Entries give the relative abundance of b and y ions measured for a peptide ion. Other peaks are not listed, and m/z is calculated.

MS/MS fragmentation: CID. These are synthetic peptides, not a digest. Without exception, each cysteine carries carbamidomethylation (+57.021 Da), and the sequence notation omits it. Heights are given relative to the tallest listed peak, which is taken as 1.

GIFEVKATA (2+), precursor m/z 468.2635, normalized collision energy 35
(171.113; 0.091) [b2]
(191.103; 0.032) [y2]
(195.621; 0.001) [y4(2+)]
(245.155; 0.007) [y5(2+)]
(262.140; 0.016) [y3]
(309.676; 0.001) [y6(2+)]
(318.181; 0.089) [b3]
(337.697; 0.001) [b6(2+)]
(373.216; 0.003) [b7(2+)]
(383.211; 1.000) [y7(2+)]
(390.235; 0.147) [y4]
(423.740; 0.206) [b8(2+)]
(439.753; 0.005) [y8(2+)]
(447.224; 0.104) [b4]
(489.303; 0.227) [y5]
(546.292; 0.123) [b5]
(618.346; 0.222) [y6]
(674.387; 0.025) [b6]
(745.424; 0.070) [b7]
(765.414; 0.452) [y7]
(846.472; 0.126) [b8]

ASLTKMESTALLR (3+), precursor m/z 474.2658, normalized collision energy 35
(159.076; 0.071) [b2]
(175.119; 0.073) [y1]
(201.147; 0.023) [y3(2+)]
(236.666; 0.024) [y4(2+)]
(251.155; 0.008) [b5(2+)]
(272.160; 0.032) [b3]
(287.190; 0.046) [y5(2+)]
(288.203; 0.111) [y2]
(316.675; 0.007) [b6(2+)]
(330.706; 0.045) [y6(2+)]
(373.208; 0.073) [b4]
(381.197; 0.054) [b7(2+)]
(395.227; 0.114) [y7(2+)]
(401.287; 0.301) [y3]
(424.713; 0.058) [b8(2+)]
(460.747; 0.070) [y8(2+)]
(472.324; 0.003) [y4]
(501.303; 0.014) [b5]
(510.755; 0.097) [b10(2+)]
(524.795; 0.050) [y9(2+)]
(567.297; 0.063) [b11(2+)]
(573.372; 0.091) [y5]
(575.318; 0.426) [y10(2+)]
(623.839; 0.056) [b12(2+)]
(631.860; 1.000) [y11(2+)]
(632.344; 1.000) [b6]
(660.404; 0.060) [y6]
(675.376; 0.133) [y12(2+)]
(761.386; 0.044) [b7]
(789.446; 0.013) [y7]
(848.418; 0.017) [b8]
(920.487; 0.003) [y8]
(949.466; 0.008) [b9]
(1020.503; 0.013) [b10]
(1133.587; 0.001) [b11]
(1149.630; 0.001) [y10]

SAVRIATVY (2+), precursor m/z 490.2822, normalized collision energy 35
(159.076; 0.010) [b2]
(182.081; 0.390) [y1]
(207.627; 0.001) [b4(2+)]
(258.145; 0.010) [b3]
(264.169; 0.001) [b5(2+)]
(281.150; 0.124) [y2]
(350.211; 0.028) [b7(2+)]
(361.713; 0.001) [y6(2+)]
(382.197; 0.203) [y3]
(399.745; 0.236) [b8(2+)]
(411.248; 0.013) [y7(2+)]
(414.246; 0.045) [b4]
(453.234; 0.024) [y4]
(527.330; 0.044) [b5]
(566.318; 0.029) [y5]
(598.367; 0.418) [b6]
(699.415; 0.249) [b7]
(722.420; 0.034) [y6]
(798.483; 1.000) [b8]
(821.488; 0.047) [y7]
(892.525; 0.001) [y8]

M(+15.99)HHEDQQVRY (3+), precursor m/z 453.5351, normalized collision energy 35
(169.595; 0.001) [y2(2+)]
(182.081; 0.080) [y1]
(211.584; 0.016) [b3(2+)]
(219.129; 0.008) [y3(2+)]
(276.105; 0.080) [b4(2+)]
(283.158; 0.029) [y4(2+)]
(285.102; 0.120) [b2]
(333.619; 1.000) [b5(2+)]
(338.182; 0.510) [y2]
(347.188; 0.070) [y5(2+)]
(397.648; 0.555) [b6(2+)]
(404.701; 0.067) [y6(2+)]
(422.160; 0.242) [b3]
(437.251; 0.782) [y3]
(461.677; 0.157) [b7(2+)]
(469.222; 0.013) [y7(2+)]
(511.211; 0.082) [b8(2+)]
(537.752; 0.266) [y8(2+)]
(551.203; 0.062) [b4]
(565.309; 0.622) [y4]
(589.262; 0.225) [b9(2+)]
(606.281; 0.175) [y9(2+)]
(666.230; 0.151) [b5]
(693.368; 0.265) [y5]
(794.289; 0.065) [b6]
(808.395; 0.041) [y6]
(922.347; 0.006) [b7]
(937.437; 0.012) [y7]
(1074.496; 0.001) [y8]

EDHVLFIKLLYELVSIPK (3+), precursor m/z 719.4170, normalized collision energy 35
(222.644; 0.020) [y4(2+)]
(241.106; 0.041) [b4(2+)]
(244.166; 0.538) [y2]
(245.077; 0.066) [b2]
(272.179; 0.058) [y5(2+)]
(357.250; 0.260) [y3]
(371.182; 0.073) [b6(2+)]
(382.136; 0.166) [b3]
(393.242; 0.082) [y7(2+)]
(444.282; 0.292) [y4]
(481.204; 0.174) [b4]
(491.771; 0.111) [b8(2+)]
(531.316; 0.153) [y9(2+)]
(543.350; 0.272) [y5]
(548.313; 0.251) [b9(2+)]
(594.288; 0.170) [b5]
(651.905; 0.210) [y11(2+)]
(656.434; 0.363) [y6]
(686.387; 0.174) [b11(2+)]
(708.447; 0.389) [y12(2+)]
(741.357; 0.154) [b6]
(750.909; 0.056) [b12(2+)]
(781.981; 0.166) [y13(2+)]
(785.477; 0.369) [y7]
(807.451; 0.257) [b13(2+)]
(838.523; 0.709) [y14(2+)]
(854.441; 0.372) [b7]
(856.985; 0.687) [b14(2+)]
(888.058; 0.210) [y15(2+)]
(900.501; 0.860) [b15(2+)]
(948.540; 1.000) [y8]
(956.587; 0.130) [y16(2+)]
(957.043; 0.130) [b16(2+)]
(982.536; 0.067) [b8]
(1005.569; 0.036) [b17(2+)]
(1014.101; 0.065) [y17(2+)]
(1061.624; 0.238) [y9]
(1095.620; 0.035) [b9]
(1174.708; 0.163) [y10]
(1208.704; 0.036) [b10]
(1302.803; 0.030) [y11]
(1371.767; 0.012) [b11]
(1415.887; 0.016) [y12]
(1500.810; 0.011) [b12]

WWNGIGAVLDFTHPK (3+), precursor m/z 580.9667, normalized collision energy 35
(241.640; 0.001) [y4(2+)]
(244.166; 0.056) [y2]
(315.174; 0.023) [y5(2+)]
(372.687; 0.018) [y6(2+)]
(373.166; 0.118) [b2]
(381.224; 0.035) [y3]
(429.229; 0.113) [y7(2+)]
(478.764; 0.046) [y8(2+)]
(482.272; 0.055) [y4]
(487.209; 0.016) [b3]
(514.282; 0.025) [y9(2+)]
(542.793; 0.117) [y10(2+)]
(544.230; 0.072) [b4]
(599.335; 0.022) [y11(2+)]
(627.846; 0.162) [y12(2+)]
(629.341; 0.093) [y5]
(657.314; 0.016) [b5]
(684.867; 1.000) [y13(2+)]
(714.336; 0.012) [b6]
(744.367; 0.219) [y6]
(749.367; 0.044) [b13(2+)]
(777.907; 0.337) [y14(2+)]
(785.373; 0.047) [b7]
(797.894; 0.594) [b14(2+)]
(857.452; 0.162) [y7]
(884.441; 0.042) [b8]
(956.520; 0.026) [y8]
(997.525; 0.004) [b9]
(1027.557; 0.006) [y9]
(1084.579; 0.037) [y10]
(1112.552; 0.009) [b10]
(1197.663; 0.001) [y11]
(1254.684; 0.001) [y12]
(1259.621; 0.001) [b11]
(1360.668; 0.002) [b12]
(1368.727; 0.001) [y13]

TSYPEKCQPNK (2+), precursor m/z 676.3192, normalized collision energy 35
(261.156; 0.023) [y2]
(352.150; 0.021) [b3]
(358.208; 0.219) [y3]
(387.700; 0.013) [y6(2+)]
(449.203; 0.008) [b4]
(452.221; 0.011) [y7(2+)]
(486.267; 0.022) [y4]
(500.748; 0.901) [y8(2+)]
(546.245; 0.008) [b9(2+)]
(578.246; 0.021) [b5]
(582.279; 0.927) [y9(2+)]
(603.266; 0.009) [b10(2+)]
(625.795; 0.059) [y10(2+)]
(646.298; 0.185) [y5]
(706.341; 0.018) [b6]
(774.393; 0.179) [y6]
(866.371; 0.030) [b7]
(903.435; 0.116) [y7]
(994.430; 0.233) [b8]
(1000.488; 1.000) [y8]
(1091.483; 0.008) [b9]
(1163.551; 0.059) [y9]
(1205.526; 0.057) [b10]

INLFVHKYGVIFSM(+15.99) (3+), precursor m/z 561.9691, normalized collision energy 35
(166.053; 0.043) [y1]
(228.134; 0.126) [b2]
(253.085; 0.141) [y2]
(341.218; 0.038) [b3]
(400.154; 0.092) [y3]
(426.758; 0.017) [b7(2+)]
(488.287; 0.046) [b4]
(508.290; 0.064) [b8(2+)]
(513.238; 0.049) [y4]
(536.801; 0.073) [b9(2+)]
(549.276; 0.042) [y9(2+)]
(586.335; 0.065) [b10(2+)]
(587.355; 0.033) [b5]
(598.810; 0.052) [y10(2+)]
(612.306; 0.014) [y5]
(642.877; 0.221) [b11(2+)]
(669.328; 0.028) [y6]
(672.344; 0.206) [y11(2+)]
(716.411; 0.465) [b12(2+)]
(724.414; 0.030) [b6]
(728.886; 1.000) [y12(2+)]
(759.927; 0.589) [b13(2+)]
(785.908; 0.644) [y13(2+)]
(832.391; 0.016) [y7]
(852.509; 0.009) [b7]
(960.486; 0.008) [y8]
(1015.572; 0.005) [b8]
(1097.545; 0.002) [y9]
(1171.662; 0.004) [b10]
(1196.613; 0.001) [y10]

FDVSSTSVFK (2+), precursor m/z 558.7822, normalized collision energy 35
(263.103; 0.409) [b2]
(291.168; 0.001) [y5(2+)]
(294.181; 0.072) [y2]
(362.171; 0.207) [b3]
(378.200; 0.001) [y7(2+)]
(393.250; 0.025) [y3]
(427.735; 0.077) [y8(2+)]
(449.203; 0.096) [b4]
(480.282; 0.070) [y4]
(485.248; 0.004) [y9(2+)]
(536.235; 0.037) [b5]
(581.329; 0.125) [y5]
(637.283; 0.017) [b6]
(668.361; 0.374) [y6]
(724.315; 0.008) [b7]
(755.393; 1.000) [y7]
(823.383; 0.030) [b8]
(854.462; 0.807) [y8]
(969.489; 0.074) [y9]
(970.452; 0.059) [b9]